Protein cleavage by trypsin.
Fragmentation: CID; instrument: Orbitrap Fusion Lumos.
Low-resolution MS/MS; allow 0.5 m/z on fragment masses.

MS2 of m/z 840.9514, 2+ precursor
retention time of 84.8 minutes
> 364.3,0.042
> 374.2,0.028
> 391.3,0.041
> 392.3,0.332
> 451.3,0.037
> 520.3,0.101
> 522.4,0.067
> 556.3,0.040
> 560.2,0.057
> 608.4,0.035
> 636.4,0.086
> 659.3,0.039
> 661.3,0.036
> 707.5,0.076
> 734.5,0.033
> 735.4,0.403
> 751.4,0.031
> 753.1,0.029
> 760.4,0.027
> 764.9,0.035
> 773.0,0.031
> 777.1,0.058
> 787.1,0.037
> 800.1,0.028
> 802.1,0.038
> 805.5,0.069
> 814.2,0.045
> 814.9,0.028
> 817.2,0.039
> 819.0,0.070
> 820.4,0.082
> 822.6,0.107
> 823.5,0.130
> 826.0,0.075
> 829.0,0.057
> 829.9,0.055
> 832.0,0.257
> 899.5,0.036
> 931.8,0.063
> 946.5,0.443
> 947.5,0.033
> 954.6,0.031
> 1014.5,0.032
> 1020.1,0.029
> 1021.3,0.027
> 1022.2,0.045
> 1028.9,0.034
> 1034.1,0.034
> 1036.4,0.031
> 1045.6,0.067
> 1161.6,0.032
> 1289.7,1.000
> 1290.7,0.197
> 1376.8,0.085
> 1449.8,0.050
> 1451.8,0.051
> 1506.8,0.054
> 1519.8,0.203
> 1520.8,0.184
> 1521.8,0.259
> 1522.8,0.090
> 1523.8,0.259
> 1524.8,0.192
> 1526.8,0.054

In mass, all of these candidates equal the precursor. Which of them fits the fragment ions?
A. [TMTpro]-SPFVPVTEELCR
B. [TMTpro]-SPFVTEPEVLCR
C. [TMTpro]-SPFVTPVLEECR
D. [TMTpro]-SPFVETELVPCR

(A)
Matched fragment ions of the b and y series: 12 for A, 9 for B, 8 for C and 8 for D.

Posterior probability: 99%
Peak assignments:
391.3  y3
520.3  y4
946.5  y8
1045.6  y9
1289.7  y11
392.3  b1
636.4  b3
735.4  b4
1161.6  b8
1506.8  b11
374.2  y3-NH3
364.3  a1
608.4  a3
707.5  a4
832.0  precursor-H2O^2+
947.5  y8 13C